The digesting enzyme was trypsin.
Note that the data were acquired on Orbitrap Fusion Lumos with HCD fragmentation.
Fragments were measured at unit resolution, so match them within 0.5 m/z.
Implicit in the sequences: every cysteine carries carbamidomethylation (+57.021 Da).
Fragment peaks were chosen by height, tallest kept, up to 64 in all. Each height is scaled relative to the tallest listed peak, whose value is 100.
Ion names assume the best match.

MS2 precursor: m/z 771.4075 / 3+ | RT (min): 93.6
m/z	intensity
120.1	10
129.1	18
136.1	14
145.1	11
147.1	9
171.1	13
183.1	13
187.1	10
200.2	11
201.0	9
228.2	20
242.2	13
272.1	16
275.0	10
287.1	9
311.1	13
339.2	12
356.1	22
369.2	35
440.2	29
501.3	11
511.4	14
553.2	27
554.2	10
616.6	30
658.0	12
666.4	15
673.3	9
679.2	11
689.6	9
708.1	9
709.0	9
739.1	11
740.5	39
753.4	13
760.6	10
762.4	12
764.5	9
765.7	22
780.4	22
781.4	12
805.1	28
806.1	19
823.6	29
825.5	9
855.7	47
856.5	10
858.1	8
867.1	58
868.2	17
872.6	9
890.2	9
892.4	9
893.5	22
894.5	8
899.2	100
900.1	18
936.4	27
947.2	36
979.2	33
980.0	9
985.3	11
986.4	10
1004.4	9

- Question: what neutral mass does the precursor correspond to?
  It comes to 2311.201 Da, via (m/z − 1.00728) × 3.

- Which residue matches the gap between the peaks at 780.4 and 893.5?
  The two peaks differ by 113.1; this matches leucine or isoleucine (L/I), residue mass 113.1.

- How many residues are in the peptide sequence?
  21 residues.

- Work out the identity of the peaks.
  {"y2 +PR": 272.1, "y3 +P": 369.2, "y4 +A": 440.2, "y5 +I": 553.2, "y6 +L": 666.4, "y7 +N": 780.4, "y8 +I": 893.5, "y9++ +K": 511.4, "y11++ +PI": 616.6, "y13++ +TM[Oxidation]": 740.5, "y14++ +E": 805.1, "y15++ +T": 855.7, "y16++ +S": 899.2, "y17++ +C": 979.2, "b2 +AG": 129.1, "b3 +L": 242.2, "b4 +N": 356.1, "y7-H2O": 762.4, "b4-NH3": 339.2, "precursor-H2O+++": 765.7, "y5 13C": 554.2, "y7 13C": 781.4, "y8 13C": 894.5}

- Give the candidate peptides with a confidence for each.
  AGLNCSTETM[Oxidation]PIKINLIAPPR, 0.99

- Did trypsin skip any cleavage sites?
  1 left uncut: after K13.

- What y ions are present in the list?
  y2, y3, y4, y5, y6, y7, y8, y9, y11, y13, y14, y15, y16 and y17.